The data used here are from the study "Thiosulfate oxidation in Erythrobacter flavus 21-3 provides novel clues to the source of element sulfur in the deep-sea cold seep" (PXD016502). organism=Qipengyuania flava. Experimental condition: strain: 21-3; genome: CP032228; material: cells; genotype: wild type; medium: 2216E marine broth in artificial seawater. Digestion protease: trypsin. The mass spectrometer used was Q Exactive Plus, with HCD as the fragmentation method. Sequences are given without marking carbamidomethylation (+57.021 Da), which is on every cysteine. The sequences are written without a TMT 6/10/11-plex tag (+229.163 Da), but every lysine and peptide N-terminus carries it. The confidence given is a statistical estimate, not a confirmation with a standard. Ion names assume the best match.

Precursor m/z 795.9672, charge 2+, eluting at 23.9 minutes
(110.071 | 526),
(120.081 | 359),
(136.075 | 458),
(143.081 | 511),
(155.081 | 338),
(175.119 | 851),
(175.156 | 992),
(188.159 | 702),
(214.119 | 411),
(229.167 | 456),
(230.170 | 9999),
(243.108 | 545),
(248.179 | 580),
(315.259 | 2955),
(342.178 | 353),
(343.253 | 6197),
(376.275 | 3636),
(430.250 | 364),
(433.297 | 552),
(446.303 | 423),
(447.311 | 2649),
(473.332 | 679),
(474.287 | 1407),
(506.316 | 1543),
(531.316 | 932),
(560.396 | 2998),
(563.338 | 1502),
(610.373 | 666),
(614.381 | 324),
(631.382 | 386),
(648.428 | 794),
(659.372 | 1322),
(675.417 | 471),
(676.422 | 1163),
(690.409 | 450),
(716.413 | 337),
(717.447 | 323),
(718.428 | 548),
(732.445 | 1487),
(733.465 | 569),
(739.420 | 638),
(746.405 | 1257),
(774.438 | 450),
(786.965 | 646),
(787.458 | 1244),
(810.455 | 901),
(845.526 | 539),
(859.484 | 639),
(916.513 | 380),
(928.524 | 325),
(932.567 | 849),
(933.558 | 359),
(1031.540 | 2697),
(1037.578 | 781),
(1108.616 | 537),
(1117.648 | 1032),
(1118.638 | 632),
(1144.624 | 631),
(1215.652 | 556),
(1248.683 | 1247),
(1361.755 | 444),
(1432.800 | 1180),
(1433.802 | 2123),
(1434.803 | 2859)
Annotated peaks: 230.170 is whole tag, 343.253 is b1, 376.275 is y1, 560.396 is y3, 315.259 is a1, 1031.540 is b8, 447.311 is y2, 732.445 is y5, 474.287 is b2, 659.372 is b4, 746.405 is b5, 1248.683 is y10, 787.458 is precursor-NH3^2, 1117.648 is y9, 531.316 is b3, 932.567 is y7, 786.965 is precursor-H2O^2, 859.484 is b6, 1144.624 is b9, 1215.652 is b10, 845.526 is y6, 675.417 is y4, 446.303 is a2, 631.382 is a4, 916.513 is b7
Peptide: LMGQSLGDIAK
Est. probability: 0.99
Calculated monoisotopic mass: 1589.9217 Da; Explained intensity: 62%; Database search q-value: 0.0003; Protein's organism: Qipengyuania flava; Neutral mass: 1589.920 Da